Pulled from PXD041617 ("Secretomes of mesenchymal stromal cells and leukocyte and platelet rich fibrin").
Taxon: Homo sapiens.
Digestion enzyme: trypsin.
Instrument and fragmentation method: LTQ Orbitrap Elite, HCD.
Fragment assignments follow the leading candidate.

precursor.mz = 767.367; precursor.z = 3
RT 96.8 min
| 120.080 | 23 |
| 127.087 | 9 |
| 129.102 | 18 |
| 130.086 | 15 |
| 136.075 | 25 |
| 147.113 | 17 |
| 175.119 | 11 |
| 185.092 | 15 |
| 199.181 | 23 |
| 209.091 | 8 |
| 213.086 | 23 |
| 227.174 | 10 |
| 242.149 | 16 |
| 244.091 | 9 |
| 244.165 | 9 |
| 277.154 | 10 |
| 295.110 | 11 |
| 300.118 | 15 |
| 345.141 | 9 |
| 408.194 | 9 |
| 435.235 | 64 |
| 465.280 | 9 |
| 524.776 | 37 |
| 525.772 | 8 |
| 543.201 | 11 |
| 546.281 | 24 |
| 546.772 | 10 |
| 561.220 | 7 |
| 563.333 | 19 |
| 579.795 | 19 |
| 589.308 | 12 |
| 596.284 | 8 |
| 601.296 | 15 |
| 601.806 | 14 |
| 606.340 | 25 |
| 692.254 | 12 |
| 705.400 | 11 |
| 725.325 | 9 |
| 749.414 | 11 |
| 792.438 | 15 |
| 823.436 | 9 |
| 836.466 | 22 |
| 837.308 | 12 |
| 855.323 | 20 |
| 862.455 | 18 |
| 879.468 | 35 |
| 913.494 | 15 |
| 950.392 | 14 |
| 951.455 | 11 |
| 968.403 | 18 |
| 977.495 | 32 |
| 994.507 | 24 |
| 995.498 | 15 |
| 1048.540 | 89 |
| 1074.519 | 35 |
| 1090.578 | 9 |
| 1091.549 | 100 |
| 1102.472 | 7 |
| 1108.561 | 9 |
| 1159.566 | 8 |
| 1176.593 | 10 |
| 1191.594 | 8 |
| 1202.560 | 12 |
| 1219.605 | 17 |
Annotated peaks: y1+ +R at 175.12 | y3+ +PY at 435.24 | y4+ +K(carb) at 606.34 | y5+ +V at 705.40 | y6+ +S at 792.44 | y7+ +S at 879.47 | y8+ +D at 994.51 | y9+ +P at 1091.55 | y9++ at 546.28 | y10+ +Q at 1219.61 | b3+ +GGE at 244.09 | b4+ +T at 345.14 | b6+ +SE at 561.22 | b7+ +M at 692.25 | b8+ +Y at 855.32 | b9+ +L at 968.40 | y4-NH3+ at 589.31 | y7-NH3+ at 862.46 | y9-NH3+ at 1074.52 | y10-H2O++ at 601.30 | b6-H2O+ at 543.20 | b8-H2O+ at 837.31 | b9-H2O+ at 950.39 | internal PD-CO at 185.09 | internal LI-CO at 199.18 | internal PD at 213.09 | internal LI at 227.17 | internal IQ at 242.15 | internal YL at 277.15 | internal MY at 295.11 | internal PDS at 300.12 | internal MYL at 408.19 | imm Y at 136.08
Assignment: GGETSEMYLIQPDSSVK(carb)PYR
ID confidence: very likely, 90%
Chemical formula: C99H154N26O35S
Share of listed intensity explained: 58%
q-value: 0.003
Organism: Homo sapiens